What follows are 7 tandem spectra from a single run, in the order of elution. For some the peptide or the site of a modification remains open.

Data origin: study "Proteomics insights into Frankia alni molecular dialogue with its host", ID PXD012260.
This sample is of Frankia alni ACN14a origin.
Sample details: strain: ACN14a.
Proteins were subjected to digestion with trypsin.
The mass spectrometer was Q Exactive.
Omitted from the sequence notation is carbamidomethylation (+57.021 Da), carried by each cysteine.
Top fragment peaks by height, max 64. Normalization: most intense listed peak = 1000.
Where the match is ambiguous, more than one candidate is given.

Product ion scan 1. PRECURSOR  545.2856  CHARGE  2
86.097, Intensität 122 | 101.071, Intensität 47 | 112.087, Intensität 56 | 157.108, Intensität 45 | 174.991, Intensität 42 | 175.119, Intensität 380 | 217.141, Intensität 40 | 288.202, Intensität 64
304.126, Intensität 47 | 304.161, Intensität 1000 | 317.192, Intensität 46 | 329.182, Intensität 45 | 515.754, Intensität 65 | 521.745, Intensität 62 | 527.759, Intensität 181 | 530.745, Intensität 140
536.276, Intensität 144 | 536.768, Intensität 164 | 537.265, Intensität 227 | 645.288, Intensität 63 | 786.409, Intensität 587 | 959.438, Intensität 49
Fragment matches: 304.161 y2+; 786.409 b7+; 175.119 y1+; 536.768 precursor-NH3++; 536.276 precursor-H2O++; 86.097 imm(L/I); 645.288 y5-NH3+; 112.087 imm(R-NH3); 959.438 y8-NH3+; 101.071 imm(Q); 329.182 b3+; 157.108 y1-H2O+
Best hit: LSQVSRDER
Conf.: 55%
Close rivals: -

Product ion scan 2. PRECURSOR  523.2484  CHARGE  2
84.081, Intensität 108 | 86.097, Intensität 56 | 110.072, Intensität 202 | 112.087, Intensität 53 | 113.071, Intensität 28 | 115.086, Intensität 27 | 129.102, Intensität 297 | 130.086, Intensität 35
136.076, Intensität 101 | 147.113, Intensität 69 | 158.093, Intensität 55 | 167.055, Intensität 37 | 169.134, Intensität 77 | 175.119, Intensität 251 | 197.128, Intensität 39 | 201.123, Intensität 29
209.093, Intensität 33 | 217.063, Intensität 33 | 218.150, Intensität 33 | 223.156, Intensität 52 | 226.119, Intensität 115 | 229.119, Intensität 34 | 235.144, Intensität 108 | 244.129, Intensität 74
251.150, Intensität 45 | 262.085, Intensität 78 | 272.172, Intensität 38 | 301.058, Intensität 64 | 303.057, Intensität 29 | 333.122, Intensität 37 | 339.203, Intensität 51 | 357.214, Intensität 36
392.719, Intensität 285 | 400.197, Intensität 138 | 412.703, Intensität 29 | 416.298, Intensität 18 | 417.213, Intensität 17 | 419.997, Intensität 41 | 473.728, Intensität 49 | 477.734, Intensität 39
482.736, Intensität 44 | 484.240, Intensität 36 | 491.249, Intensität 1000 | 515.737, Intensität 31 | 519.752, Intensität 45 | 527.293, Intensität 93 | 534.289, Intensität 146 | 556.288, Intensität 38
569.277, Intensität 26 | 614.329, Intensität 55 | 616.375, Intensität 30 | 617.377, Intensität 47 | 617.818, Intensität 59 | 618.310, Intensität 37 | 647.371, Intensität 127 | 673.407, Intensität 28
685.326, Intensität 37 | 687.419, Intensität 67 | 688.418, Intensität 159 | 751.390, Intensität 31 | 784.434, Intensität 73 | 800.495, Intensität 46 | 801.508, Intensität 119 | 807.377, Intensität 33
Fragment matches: 491.249 precursor-CH4SO++; 175.119 y1+; 136.076 imm(Y); 158.093 y1-NH3+; 112.087 imm(R-NH3); 556.288 y4+; 685.326 y5+; 807.377 b7-CH4SO+; 412.703 y6-NH3++
Best hit: GM[Oxidation]REFYAR
Conf.: 60%
Close rivals: -
Further peaks fit a co-eluting peptide: DKLAAELRK, 2+, precursor 522.31. Ions: 147.113 y1+; 244.129 b2+; 357.214 b3+; 416.298 y3+; 616.375 y5+; 687.419 y6+; 800.495 y7+

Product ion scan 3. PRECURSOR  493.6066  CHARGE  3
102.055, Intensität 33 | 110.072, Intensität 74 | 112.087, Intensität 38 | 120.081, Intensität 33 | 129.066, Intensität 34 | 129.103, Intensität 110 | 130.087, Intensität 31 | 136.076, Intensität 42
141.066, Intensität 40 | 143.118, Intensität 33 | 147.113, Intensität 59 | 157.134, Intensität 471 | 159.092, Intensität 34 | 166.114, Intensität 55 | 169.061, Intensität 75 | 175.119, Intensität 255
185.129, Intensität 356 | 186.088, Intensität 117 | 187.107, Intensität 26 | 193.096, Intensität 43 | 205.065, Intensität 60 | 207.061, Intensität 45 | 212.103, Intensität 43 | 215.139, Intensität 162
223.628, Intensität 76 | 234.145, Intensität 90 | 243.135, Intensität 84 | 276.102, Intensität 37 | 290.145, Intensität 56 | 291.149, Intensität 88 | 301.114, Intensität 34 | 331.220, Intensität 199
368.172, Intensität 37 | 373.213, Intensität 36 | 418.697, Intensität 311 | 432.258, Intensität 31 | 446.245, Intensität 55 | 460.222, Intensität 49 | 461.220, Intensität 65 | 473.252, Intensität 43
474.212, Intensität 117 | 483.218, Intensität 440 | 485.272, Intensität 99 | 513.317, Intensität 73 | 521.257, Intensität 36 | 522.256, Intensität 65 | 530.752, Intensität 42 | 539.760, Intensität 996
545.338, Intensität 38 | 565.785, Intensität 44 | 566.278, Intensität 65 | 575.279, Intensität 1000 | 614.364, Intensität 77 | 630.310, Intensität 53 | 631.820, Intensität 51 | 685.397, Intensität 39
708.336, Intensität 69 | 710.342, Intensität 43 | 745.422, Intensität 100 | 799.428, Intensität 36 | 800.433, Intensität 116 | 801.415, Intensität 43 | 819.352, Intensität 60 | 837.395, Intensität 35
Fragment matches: no assignments
Best hit: no confident match

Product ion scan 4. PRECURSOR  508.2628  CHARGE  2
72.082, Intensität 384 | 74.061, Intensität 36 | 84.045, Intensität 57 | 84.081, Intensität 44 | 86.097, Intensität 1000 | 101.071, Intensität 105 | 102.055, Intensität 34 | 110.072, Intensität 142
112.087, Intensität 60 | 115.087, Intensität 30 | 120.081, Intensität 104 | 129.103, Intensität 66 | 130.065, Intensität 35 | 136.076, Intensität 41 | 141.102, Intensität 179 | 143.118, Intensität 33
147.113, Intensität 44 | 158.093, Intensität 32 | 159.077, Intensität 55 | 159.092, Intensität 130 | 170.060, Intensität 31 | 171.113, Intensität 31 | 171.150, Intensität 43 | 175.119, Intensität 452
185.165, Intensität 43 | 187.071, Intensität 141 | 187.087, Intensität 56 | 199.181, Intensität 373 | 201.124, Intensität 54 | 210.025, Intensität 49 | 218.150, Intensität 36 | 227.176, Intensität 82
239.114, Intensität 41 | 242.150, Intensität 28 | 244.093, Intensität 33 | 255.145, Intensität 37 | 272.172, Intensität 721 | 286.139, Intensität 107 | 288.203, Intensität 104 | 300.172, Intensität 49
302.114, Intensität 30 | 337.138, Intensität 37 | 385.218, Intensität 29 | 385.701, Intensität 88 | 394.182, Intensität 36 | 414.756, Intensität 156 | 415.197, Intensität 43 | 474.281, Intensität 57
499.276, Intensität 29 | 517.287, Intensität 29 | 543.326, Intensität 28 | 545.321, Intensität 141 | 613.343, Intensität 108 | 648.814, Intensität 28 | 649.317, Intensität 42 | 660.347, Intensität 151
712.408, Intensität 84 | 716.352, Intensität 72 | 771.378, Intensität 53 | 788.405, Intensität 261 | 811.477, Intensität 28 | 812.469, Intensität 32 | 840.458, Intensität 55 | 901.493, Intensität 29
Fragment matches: no assignments
Best hit: no reliable match

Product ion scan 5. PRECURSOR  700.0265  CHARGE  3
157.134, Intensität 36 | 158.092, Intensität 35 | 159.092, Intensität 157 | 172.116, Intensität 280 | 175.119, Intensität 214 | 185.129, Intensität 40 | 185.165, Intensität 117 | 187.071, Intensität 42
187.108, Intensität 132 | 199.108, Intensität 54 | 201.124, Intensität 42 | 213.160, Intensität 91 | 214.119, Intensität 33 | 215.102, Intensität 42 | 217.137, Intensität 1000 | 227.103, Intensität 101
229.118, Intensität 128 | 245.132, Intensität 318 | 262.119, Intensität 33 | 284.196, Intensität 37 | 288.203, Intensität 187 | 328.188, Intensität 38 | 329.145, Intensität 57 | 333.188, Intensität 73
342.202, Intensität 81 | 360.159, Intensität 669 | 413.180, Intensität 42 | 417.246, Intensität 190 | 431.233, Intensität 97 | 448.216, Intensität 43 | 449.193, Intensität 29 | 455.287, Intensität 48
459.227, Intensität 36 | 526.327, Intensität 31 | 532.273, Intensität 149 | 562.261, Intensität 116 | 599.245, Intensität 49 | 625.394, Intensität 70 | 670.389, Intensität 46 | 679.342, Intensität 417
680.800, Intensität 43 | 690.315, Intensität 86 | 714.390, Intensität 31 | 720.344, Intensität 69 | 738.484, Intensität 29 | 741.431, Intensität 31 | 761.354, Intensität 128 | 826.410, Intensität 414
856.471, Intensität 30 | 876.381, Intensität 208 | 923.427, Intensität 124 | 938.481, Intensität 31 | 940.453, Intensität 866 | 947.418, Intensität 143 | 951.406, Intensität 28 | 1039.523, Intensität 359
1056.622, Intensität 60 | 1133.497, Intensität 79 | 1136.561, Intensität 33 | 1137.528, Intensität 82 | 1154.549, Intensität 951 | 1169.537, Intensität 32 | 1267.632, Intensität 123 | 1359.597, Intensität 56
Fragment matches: no assignments
Best hit: no peptide assigned
Several fragments fit a peptide of similar m/z: MLDVNFFDELR, 2+, precursor 699.84. Ions: 175.119 y1+; 245.132 b2+; 288.203 y2+; 360.159 b3+; 417.246 y3+; 459.227 b4+; 532.273 y4+; 679.342 y5+; 826.410 y6+; 940.453 y7+; 1039.523 y8+; 1154.549 y9+; 1267.632 y10+

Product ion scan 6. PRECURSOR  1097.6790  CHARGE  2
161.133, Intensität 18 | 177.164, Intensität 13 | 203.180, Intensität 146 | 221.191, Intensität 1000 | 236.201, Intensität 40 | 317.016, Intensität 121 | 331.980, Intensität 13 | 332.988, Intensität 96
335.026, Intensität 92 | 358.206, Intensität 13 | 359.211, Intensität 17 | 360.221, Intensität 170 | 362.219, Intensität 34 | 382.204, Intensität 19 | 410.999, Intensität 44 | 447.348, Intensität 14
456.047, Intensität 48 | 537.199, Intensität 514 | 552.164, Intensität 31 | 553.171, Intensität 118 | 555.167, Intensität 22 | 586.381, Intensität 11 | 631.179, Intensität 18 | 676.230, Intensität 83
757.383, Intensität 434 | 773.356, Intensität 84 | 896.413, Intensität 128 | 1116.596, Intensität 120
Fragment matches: no assignments
Best hit: no confident match

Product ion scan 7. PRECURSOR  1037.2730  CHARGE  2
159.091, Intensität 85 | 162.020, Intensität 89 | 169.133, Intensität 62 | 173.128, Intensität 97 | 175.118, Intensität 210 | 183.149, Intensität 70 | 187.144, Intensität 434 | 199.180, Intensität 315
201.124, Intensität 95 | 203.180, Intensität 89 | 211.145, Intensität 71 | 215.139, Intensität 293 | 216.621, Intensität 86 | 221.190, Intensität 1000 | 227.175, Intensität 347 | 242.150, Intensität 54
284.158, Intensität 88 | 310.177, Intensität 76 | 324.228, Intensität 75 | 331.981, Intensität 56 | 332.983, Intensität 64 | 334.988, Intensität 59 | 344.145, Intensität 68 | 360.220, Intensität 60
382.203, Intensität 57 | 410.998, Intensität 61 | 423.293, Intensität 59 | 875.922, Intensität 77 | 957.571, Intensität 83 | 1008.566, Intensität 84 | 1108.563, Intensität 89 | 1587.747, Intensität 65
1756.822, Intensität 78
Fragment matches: no assignments
Best hit: no peptide assigned